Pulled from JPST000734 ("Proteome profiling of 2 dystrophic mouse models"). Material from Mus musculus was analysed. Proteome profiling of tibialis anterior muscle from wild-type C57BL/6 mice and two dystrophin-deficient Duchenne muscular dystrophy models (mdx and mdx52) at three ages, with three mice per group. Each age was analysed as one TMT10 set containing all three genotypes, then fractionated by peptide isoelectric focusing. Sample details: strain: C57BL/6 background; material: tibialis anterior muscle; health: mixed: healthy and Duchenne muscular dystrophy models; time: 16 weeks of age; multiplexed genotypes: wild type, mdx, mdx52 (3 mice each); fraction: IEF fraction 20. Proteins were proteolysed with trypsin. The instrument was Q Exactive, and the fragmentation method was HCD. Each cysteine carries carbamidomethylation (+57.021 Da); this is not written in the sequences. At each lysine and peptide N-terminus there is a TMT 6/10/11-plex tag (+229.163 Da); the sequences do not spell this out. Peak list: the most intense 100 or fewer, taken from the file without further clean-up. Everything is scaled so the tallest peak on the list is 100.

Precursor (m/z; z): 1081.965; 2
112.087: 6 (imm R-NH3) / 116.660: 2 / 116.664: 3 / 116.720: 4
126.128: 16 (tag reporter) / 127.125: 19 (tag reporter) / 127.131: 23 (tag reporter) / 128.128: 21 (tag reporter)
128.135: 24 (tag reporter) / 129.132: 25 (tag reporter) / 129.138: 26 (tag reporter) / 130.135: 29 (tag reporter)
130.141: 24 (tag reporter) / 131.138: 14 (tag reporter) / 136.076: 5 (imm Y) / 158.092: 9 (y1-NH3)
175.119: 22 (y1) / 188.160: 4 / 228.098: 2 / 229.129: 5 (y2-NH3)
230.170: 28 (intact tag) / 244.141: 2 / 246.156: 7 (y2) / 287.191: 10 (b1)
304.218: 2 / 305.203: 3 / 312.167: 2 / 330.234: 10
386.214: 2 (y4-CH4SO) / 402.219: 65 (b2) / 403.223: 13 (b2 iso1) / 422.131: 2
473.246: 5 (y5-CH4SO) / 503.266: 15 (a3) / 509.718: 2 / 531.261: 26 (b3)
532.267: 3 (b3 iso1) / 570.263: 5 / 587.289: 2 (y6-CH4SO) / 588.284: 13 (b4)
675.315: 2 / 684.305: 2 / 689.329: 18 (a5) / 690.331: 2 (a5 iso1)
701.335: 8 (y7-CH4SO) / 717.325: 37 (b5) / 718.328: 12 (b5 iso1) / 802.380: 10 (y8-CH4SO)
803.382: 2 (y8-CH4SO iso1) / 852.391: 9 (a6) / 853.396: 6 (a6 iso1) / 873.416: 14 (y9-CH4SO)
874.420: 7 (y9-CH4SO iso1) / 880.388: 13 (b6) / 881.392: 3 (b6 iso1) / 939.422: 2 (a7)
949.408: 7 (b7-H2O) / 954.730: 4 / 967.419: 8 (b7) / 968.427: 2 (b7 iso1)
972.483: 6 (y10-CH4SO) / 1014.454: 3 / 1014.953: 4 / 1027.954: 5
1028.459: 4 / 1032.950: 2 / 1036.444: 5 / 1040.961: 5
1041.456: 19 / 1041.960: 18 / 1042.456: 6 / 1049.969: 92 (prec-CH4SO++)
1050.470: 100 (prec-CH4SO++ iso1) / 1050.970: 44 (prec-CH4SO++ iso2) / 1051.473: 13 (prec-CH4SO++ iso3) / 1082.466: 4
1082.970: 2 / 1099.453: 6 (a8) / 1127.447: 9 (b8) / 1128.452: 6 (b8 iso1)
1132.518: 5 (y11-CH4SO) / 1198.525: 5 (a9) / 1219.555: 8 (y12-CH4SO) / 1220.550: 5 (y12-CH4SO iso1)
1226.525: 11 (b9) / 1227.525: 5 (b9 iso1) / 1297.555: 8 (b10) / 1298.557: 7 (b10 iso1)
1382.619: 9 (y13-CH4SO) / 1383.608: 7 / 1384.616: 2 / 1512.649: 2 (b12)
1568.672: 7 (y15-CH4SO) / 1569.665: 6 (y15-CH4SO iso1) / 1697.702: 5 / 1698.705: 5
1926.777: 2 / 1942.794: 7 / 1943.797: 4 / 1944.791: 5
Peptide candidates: {"GDEGEYSCVATNNSGM[Oxidation]AR": 0.99}
Modified residues: oxidation on M16 | Chemical formula: C82[13C]4H136N25[15N]O35S2 | Monoisotopic mass: 2161.9207 Da | Intensity explained: 85% | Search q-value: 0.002 | Observed mass: 2161.915 Da